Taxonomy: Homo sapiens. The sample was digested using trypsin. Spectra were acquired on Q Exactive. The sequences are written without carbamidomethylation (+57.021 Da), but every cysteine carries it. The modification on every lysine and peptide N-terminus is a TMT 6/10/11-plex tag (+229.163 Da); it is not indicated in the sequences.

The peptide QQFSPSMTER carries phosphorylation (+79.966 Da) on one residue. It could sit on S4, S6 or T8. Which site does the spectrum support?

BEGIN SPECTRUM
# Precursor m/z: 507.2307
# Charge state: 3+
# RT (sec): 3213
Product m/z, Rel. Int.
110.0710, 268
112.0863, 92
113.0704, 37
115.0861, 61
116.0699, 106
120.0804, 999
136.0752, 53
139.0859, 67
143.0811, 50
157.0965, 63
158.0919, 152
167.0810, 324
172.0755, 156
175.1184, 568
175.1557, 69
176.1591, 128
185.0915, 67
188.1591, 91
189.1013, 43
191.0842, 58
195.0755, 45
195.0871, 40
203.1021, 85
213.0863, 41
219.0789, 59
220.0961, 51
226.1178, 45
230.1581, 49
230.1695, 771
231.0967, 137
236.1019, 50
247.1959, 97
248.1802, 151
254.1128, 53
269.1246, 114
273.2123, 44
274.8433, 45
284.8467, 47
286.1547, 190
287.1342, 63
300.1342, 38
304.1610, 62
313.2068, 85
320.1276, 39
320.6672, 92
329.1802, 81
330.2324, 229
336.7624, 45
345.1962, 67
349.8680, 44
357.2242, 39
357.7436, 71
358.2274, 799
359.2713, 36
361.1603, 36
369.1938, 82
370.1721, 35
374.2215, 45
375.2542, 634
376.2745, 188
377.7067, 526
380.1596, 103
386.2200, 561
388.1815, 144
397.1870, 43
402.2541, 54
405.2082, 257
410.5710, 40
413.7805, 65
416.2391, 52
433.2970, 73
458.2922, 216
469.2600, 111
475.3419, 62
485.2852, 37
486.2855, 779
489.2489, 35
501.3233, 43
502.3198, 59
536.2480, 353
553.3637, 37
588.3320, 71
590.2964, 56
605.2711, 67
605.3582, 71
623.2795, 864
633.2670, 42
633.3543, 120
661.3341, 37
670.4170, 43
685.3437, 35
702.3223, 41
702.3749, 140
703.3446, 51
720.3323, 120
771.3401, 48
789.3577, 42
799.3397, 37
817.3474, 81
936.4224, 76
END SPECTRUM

y5 at 623.2795 and y6 at 720.3323 can be matched with the modification on S4, but not with it on S6. The evidence from y3 at 405.2082, y4 at 536.2480 and y5 at 623.2795 fits S4 and not T8. It is on S4, making the peptide QQFS[Phospho]PSMTER.

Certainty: secure, 99%
Fragment annotation:
imm(R-NH3): 112.0863
imm(F): 120.0804
int. PS-CO: 157.0965
y1-NH3: 158.0919
int. PS-H2O: 167.0810
y1: 175.1184
int. PS: 185.0915
int. SM-CO: 191.0842
int. TE-CO: 203.1021
int. TE-H2O: 213.0863
int. SM: 219.0789
intact tag: 230.1695
int. TE: 231.0967
y2-NH3: 287.1342
y2: 304.1610
int. SMT: 320.1276
a1: 330.2324
b1: 358.2274
y3-NH3: 388.1815
y3: 405.2082
a2: 458.2922
b2-NH3: 469.2600
b2: 486.2855
y4: 536.2480
y5-H2O: 605.2711
a3: 605.3582
y5: 623.2795
b3: 633.3543
y6-H2O: 702.3223
b4-H3PO4: 702.3749
y6: 720.3323
y7-H3PO4: 789.3577
y8-H3PO4: 936.4224